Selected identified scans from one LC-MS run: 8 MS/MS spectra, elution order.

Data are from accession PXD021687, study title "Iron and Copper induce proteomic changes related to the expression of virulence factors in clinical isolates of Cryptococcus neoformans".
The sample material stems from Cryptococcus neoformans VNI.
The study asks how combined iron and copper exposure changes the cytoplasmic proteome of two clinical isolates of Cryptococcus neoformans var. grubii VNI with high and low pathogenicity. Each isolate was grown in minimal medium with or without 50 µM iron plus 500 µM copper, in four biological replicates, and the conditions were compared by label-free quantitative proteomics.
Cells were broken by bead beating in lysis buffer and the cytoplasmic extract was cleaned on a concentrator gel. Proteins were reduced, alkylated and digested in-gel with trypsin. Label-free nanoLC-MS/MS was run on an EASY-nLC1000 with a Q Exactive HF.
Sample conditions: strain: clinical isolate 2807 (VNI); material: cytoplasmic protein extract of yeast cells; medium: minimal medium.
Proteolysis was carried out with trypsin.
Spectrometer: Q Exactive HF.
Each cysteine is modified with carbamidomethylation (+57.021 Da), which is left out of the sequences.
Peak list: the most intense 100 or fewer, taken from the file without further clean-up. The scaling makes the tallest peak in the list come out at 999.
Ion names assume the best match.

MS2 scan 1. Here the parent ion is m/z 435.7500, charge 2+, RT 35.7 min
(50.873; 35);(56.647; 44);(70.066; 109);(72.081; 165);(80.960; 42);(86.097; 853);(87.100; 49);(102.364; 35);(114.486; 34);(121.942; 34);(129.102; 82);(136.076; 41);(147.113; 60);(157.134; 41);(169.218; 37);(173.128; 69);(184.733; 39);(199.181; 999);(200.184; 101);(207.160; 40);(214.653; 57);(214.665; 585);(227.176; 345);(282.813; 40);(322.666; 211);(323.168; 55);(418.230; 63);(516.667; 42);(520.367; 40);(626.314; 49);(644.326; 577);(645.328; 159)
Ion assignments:
- 147.113: y1
- 418.230: y4
- 644.326: y6
- 322.666: y6^2+
- 227.176: b2
- 129.102: y1-H2O
- 626.314: y6-H2O
- 199.181: a2
- 70.066: imm. P
- 72.081: imm. V
- 86.097: imm. L/I
- 87.100: imm. L/I iso1
- 200.184: a2 iso1
- 323.168: y6^2+ iso1
- 645.328: y6 iso1
Candidates, best first:
  IIPEGVDK | 0.85

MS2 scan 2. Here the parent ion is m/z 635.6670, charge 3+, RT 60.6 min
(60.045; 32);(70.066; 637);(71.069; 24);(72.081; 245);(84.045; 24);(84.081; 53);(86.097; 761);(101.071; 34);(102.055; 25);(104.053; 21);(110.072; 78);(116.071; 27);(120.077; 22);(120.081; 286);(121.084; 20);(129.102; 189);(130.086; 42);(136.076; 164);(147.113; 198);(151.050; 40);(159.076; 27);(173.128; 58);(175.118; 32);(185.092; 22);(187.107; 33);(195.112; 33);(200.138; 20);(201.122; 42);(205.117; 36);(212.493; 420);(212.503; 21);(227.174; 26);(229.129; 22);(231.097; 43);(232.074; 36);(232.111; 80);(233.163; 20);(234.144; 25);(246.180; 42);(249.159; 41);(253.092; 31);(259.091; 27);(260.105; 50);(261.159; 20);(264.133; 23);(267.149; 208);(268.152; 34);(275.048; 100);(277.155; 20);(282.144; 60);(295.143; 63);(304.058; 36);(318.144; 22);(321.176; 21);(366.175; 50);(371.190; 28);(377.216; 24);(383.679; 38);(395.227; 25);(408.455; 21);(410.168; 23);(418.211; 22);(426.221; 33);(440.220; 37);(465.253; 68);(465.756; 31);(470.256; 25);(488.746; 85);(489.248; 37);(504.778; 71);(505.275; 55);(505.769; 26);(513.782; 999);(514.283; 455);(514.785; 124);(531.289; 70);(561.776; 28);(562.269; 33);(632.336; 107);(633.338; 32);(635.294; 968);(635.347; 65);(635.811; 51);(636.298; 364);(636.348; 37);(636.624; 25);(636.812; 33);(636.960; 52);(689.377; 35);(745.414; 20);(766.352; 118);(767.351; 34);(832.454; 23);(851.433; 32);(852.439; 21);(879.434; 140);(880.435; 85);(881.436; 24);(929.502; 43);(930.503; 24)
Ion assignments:
- 147.113: y1
- 531.289: y5
- 632.336: y6
- 745.414: y7
- 832.454: y8
- 929.502: y9
- 465.253: y9^2+
- 513.782: y10^2+
- 766.352: b6
- 383.679: b6^2+
- 879.434: b7
- 440.220: b7^2+
- 488.746: b8^2+
- 129.102: y1-H2O
- 130.086: y1-NH3
- 504.778: y10-H2O^2+
- 102.055: a1
- 851.433: a7
- 159.076: int(TG)
- 173.128: int(SI-CO)
- 185.092: int(PS)
- 195.112: int(PP)
- 201.122: int(SI)
- 249.159: int(YI-CO)
- 264.133: int(PPS-H2O)
- 277.155: int(YI)
- 282.144: int(PPS)
- 318.144: int(PGY)
- 395.227: int(IPPS)
- 60.045: imm. S
- 70.066: imm. P
- 84.045: imm. E-H2O
- 84.081: imm. K-NH3
- 86.097: imm. L/I
- 101.071: imm. Q
- 136.076: imm. Y
- 71.069: imm. P iso1
- 465.756: y9^2+ iso1
- 489.248: b8^2+ iso1
- 505.275: y10-H2O^2+ iso1
- 514.283: y10^2+ iso1
- 514.785: y10^2+ iso2
- 633.338: y6 iso1
- 767.351: b6 iso1
- 852.439: a7 iso1
- 880.435: b7 iso1
- 881.436: b7 iso2
- 930.503: y9 iso1
Candidates, best first:
  EYRPGYIPPSITGQAQK | 0.99

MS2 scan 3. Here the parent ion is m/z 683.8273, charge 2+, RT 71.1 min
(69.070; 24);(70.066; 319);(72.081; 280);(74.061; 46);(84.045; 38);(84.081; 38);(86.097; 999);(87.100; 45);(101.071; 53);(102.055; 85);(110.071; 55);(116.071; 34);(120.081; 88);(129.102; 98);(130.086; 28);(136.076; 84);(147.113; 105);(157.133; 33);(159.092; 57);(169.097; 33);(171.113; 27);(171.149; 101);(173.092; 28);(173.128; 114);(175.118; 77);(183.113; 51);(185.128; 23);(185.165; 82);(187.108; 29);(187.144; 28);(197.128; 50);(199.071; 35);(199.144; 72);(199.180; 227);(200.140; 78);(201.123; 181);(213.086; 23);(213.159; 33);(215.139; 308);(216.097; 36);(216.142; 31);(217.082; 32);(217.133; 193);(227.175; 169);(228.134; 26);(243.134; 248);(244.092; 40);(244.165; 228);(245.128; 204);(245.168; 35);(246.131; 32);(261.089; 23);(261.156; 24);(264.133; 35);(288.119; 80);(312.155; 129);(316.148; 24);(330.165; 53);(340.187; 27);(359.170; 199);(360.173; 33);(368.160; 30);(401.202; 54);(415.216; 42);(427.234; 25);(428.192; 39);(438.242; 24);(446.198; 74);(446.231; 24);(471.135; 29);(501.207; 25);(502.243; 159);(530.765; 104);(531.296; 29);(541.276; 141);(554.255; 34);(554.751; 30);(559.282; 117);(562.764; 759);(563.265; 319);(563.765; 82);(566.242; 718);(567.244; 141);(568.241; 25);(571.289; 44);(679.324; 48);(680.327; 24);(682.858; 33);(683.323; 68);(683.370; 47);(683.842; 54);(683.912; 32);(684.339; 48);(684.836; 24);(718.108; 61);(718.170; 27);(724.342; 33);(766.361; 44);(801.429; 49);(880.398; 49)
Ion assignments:
- 175.118: y1
- 566.242: y4
- 679.324: y5
- 766.361: y6
- 880.398: y7
- 562.764: y9^2+
- 243.134: b2
- 340.187: b3
- 502.243: y4-CH4SO
- 530.765: y9-CH4SO^2+
- 554.255: y9-NH3^2+
- 215.139: a2
- 173.128: int(SI-CO)
- 183.113: int(SI-H2O)
- 201.123: int(SI)
- 217.133: int(PF-CO)
- 245.128: int(PF)
- 359.170: int(PFN)
- 70.066: imm. P
- 84.045: imm. E-H2O
- 86.097: imm. L/I
- 102.055: imm. E
- 120.081: imm. F
- 87.100: imm. L/I iso1
- 216.142: a2 iso1
- 246.131: int(PF) iso1
- 360.173: int(PFN) iso1
- 554.751: y9-NH3^2+ iso1
- 563.265: y9^2+ iso1
- 563.765: y9^2+ iso2
- 567.244: y4 iso1
- 680.327: y5 iso1
Candidates, best first:
  LEPFNSIPM(+15.99)M(+15.99)R | 0.99

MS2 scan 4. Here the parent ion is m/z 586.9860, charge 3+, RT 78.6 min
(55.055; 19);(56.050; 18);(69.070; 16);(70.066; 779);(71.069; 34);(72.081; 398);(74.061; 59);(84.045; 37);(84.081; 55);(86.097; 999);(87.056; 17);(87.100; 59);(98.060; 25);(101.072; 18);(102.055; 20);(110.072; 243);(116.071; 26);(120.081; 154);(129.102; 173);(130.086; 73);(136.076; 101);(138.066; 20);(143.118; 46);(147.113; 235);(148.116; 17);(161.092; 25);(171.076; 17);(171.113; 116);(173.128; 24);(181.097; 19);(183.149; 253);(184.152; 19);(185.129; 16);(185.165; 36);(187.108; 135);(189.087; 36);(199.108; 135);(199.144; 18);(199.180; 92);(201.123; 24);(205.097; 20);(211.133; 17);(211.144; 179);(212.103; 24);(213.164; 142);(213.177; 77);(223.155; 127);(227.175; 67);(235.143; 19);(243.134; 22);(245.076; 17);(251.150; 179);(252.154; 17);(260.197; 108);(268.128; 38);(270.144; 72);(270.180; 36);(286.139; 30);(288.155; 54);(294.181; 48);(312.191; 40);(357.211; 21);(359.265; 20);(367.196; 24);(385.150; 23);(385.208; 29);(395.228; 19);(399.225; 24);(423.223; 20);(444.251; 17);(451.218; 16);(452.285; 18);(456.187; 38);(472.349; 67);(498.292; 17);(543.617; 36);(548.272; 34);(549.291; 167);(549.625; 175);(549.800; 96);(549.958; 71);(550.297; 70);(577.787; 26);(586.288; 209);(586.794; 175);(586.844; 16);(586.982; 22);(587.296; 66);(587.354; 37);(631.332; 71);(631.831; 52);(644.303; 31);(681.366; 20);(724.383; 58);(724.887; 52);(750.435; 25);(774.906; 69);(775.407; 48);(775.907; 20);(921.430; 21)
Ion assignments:
- 147.113: y1
- 74.061: y1^2+
- 260.197: y2
- 359.265: y3
- 472.349: y4
- 750.435: y6
- 444.251: y7^2+
- 549.800: y9^2+
- 631.332: y10^2+
- 724.383: y12^2+
- 774.906: y13^2+
- 549.291: y14^3+
- 211.144: b2
- 312.191: b3
- 399.225: b4
- 498.292: b5
- 644.303: b11^2+
- 129.102: y1-H2O
- 130.086: y1-NH3
- 294.181: b3-H2O
- 577.787: b10-H2O^2+
- 183.149: a2
- 586.982: precursor^3+
- 161.092: int(TS-CO)
- 171.076: int(TS-H2O)
- 171.113: int(PT-CO)
- 181.097: int(PT-H2O)
- 187.108: int(SV)
- 189.087: int(TS)
- 199.108: int(PT)
- 212.103: int(PN)
- 268.128: int(PTS-H2O)
- 270.144: int(TSV-H2O)
- 286.139: int(PTS)
- 288.155: int(TSV)
- 385.208: int(PTSV)
- 451.218: int(TSVY)
- 548.272: int(PTSVY)
- 70.066: imm. P
- 72.081: imm. V
- 84.081: imm. K-NH3
- 86.097: imm. L/I
- 87.056: imm. N
- 110.072: imm. H
- 136.076: imm. Y
- 71.069: imm. P iso1
- 87.100: imm. L/I iso1
- 148.116: y1 iso1
- 184.152: a2 iso1
- 549.625: y14^3+ iso1
- 549.958: y14^3+ iso2
- 550.297: y14^3+ iso3
- 631.831: y10^2+ iso1
- 724.887: y12^2+ iso1
- 775.407: y13^2+ iso1
- 775.907: y13^2+ iso2
Candidates, best first:
  LPTSVYPNHYDIVIK | 0.99

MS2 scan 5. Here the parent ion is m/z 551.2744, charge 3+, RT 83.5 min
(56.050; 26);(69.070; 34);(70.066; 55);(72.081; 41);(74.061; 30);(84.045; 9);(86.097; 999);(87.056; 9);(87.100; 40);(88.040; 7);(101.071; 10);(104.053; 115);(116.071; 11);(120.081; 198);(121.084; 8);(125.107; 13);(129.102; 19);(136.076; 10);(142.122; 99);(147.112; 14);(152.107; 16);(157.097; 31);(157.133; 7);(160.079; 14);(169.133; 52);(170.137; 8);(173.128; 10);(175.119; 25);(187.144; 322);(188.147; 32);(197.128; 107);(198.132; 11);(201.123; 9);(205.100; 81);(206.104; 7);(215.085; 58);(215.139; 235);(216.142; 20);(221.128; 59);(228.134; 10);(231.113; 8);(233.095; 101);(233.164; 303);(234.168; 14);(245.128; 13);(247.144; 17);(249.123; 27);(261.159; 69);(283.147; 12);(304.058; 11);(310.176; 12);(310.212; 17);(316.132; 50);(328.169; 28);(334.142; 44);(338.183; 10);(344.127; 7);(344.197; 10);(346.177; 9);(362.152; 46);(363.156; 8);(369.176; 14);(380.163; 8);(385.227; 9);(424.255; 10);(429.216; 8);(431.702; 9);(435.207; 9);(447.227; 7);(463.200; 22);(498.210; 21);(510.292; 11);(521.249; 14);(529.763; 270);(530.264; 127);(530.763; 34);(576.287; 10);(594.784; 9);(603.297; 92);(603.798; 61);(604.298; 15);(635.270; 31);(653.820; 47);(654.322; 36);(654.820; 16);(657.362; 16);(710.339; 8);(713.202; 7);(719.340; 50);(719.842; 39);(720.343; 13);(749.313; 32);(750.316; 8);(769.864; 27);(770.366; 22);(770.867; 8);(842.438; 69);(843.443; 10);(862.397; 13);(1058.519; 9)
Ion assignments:
- 175.119: y1
- 338.183: y2
- 498.210: y3
- 635.270: y4
- 749.313: y5
- 862.397: y6
- 431.702: y6^2+
- 1058.519: y8
- 529.763: y8^2+
- 603.297: y9^2+
- 653.820: y10^2+
- 719.340: y11^2+
- 769.864: y12^2+
- 215.139: b2
- 346.177: b3
- 447.227: b4
- 521.249: y8-NH3^2+
- 594.784: y9-NH3^2+
- 710.339: y11-H2O^2+
- 197.128: b2-H2O
- 328.169: b3-H2O
- 429.216: b4-H2O
- 576.287: b5-H2O
- 187.144: a2
- 205.100: int(TM-CO)
- 215.085: int(TM-H2O)
- 221.128: int(TF-CO)
- 228.134: int(LN)
- 231.113: int(TF-H2O)
- 233.095: int(TM)
- 245.128: int(FP)
- 249.123: int(TF)
- 310.212: int(PVL)
- 316.132: int(TMT-H2O)
- 334.142: int(TMT)
- 344.197: int(FPV)
- 362.152: int(MTF-H2O)
- 380.163: int(MTF)
- 424.255: int(PVLN)
- 70.066: imm. P
- 72.081: imm. V
- 74.061: imm. T
- 86.097: imm. L/I
- 87.056: imm. N
- 104.053: imm. M
- 120.081: imm. F
- 136.076: imm. Y
- 87.100: imm. L/I iso1
- 121.084: imm. F iso1
- 188.147: a2 iso1
- 198.132: b2-H2O iso1
- 206.104: int(TM-CO) iso1
- 216.142: b2 iso1
- 363.156: int(MTF-H2O) iso1
- 530.264: y8^2+ iso1
- 530.763: y8^2+ iso2
- 603.798: y9^2+ iso1
- 604.298: y9^2+ iso2
- 654.322: y10^2+ iso1
- 654.820: y10^2+ iso2
- 719.842: y11^2+ iso1
- 720.343: y11^2+ iso2
- 750.316: y5 iso1
- 770.366: y12^2+ iso1
- 770.867: y12^2+ iso2
Candidates, best first:
  ITMTFPVLNHCYR | 0.99

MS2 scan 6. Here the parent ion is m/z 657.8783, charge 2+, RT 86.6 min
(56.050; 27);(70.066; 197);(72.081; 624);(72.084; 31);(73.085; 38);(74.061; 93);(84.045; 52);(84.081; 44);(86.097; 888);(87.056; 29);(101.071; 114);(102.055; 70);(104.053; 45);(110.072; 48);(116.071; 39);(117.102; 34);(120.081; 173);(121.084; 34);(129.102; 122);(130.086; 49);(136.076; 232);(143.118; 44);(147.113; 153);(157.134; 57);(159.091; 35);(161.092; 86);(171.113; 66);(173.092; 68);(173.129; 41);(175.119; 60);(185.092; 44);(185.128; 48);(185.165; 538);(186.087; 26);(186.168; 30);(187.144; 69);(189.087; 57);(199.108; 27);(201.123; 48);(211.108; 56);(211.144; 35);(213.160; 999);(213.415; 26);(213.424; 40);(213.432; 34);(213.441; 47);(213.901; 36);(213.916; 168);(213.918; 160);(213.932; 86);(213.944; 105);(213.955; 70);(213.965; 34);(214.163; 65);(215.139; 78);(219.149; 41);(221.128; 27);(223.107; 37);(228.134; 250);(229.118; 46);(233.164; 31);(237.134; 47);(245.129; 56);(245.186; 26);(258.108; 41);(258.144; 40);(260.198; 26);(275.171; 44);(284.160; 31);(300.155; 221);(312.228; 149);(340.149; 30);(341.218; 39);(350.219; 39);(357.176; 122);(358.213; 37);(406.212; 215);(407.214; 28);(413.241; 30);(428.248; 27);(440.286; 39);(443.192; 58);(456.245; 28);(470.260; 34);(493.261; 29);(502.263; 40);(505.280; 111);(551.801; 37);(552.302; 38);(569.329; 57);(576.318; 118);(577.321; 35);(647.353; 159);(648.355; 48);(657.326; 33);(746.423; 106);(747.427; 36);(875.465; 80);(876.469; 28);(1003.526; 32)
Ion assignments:
- 147.113: y1
- 275.171: y2
- 406.212: y3
- 505.280: y4
- 576.318: y5
- 647.353: y6
- 746.423: y7
- 875.465: y8
- 1003.526: y9
- 502.263: y9^2+
- 551.801: y10^2+
- 213.160: b2
- 312.228: b3
- 440.286: b4
- 569.329: b5
- 129.102: y1-H2O
- 130.086: y1-NH3
- 258.144: y2-NH3
- 493.261: y9-H2O^2+
- 552.302: b5-NH3
- 185.165: a2
- 143.118: int(VA-CO)
- 171.113: int(VA)
- 201.123: int(EV-CO)
- 211.108: int(EV-H2O)
- 228.134: int(VQ)
- 229.118: int(EV)
- 258.108: int(QE)
- 300.155: int(EVA)
- 341.218: int(LVQ)
- 357.176: int(VQE)
- 456.245: int(VQEV)
- 470.260: int(LVQE)
- 72.081: imm. V
- 84.045: imm. E-H2O
- 84.081: imm. K-NH3
- 86.097: imm. L/I
- 101.071: imm. Q
- 102.055: imm. E
- 104.053: imm. M
- 73.085: imm. V iso1
- 186.168: a2 iso1
- 407.214: y3 iso1
- 577.321: y5 iso1
- 648.355: y6 iso1
- 747.427: y7 iso1
- 876.469: y8 iso1
Candidates, best first:
  VLVQEVAAVMQK | 0.99

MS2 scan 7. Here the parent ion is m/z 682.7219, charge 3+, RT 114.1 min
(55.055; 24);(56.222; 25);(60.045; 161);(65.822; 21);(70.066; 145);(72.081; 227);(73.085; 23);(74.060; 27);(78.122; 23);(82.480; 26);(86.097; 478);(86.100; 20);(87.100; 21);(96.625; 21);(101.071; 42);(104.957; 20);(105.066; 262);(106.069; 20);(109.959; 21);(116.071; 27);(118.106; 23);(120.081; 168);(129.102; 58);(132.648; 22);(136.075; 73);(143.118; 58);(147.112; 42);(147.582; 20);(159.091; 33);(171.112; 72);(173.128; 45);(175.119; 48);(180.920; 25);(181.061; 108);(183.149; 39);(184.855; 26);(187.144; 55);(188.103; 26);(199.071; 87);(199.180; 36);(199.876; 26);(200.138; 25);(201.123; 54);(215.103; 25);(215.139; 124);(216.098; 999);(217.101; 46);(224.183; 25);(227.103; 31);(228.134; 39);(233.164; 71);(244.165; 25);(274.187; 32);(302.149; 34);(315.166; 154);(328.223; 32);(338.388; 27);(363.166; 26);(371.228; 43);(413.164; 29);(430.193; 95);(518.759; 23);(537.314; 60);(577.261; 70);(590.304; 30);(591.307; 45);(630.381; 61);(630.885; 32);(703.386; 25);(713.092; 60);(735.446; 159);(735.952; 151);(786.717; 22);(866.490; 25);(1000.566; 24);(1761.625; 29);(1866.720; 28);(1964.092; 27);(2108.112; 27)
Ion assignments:
- 175.119: y1
- 274.187: y2
- 630.381: y12^2+
- 735.446: y14^2+
- 866.490: y16^2+
- 216.098: b2
- 315.166: b3
- 430.193: b4
- 577.261: b5
- 199.071: b2-NH3
- 413.164: b4-NH3
- 60.045: a1
- 188.103: a2
- 143.118: int(LG-CO)
- 171.112: int(LG)
- 200.138: int(QV-CO)
- 215.103: int(VD)
- 228.134: int(QV)
- 70.066: imm. P
- 72.081: imm. V
- 86.097: imm. L/I
- 101.071: imm. Q
- 120.081: imm. F
- 73.085: imm. V iso1
- 87.100: imm. L/I iso1
- 217.101: b2 iso1
- 630.885: y12^2+ iso1
- 735.952: y14^2+ iso1
Candidates, best first:
  SQVDFPLGPGVALHQILVR | 0.90

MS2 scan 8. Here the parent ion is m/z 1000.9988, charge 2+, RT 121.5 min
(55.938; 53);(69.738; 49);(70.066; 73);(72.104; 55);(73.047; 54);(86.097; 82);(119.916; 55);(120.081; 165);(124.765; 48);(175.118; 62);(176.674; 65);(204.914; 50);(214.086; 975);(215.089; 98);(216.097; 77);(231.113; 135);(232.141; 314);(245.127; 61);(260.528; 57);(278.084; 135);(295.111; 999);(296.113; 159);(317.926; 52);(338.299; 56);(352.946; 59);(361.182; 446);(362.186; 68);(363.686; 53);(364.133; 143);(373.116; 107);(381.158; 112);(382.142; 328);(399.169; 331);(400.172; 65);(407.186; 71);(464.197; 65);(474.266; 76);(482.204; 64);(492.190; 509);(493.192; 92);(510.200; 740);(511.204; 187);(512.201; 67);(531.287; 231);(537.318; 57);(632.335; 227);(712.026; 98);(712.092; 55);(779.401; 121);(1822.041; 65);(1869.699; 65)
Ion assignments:
- 175.118: y1
- 232.141: y2
- 361.182: y3
- 474.266: y4
- 531.287: y5
- 632.335: y6
- 779.401: y7
- 295.111: b2
- 382.142: b3
- 510.200: b4
- 231.113: b2-CH4SO
- 364.133: b3-H2O
- 492.190: b4-H2O
- 482.204: a4
- 216.097: int(SQ)
- 245.127: int(PF)
- 70.066: imm. P
- 86.097: imm. L/I
- 120.081: imm. F
- 296.113: b2 iso1
- 362.186: y3 iso1
- 493.192: b4-H2O iso1
- 511.204: b4 iso1
Candidates, best first:
  FM(+15.99)SQPFAVAQVFTGIEGR | 0.99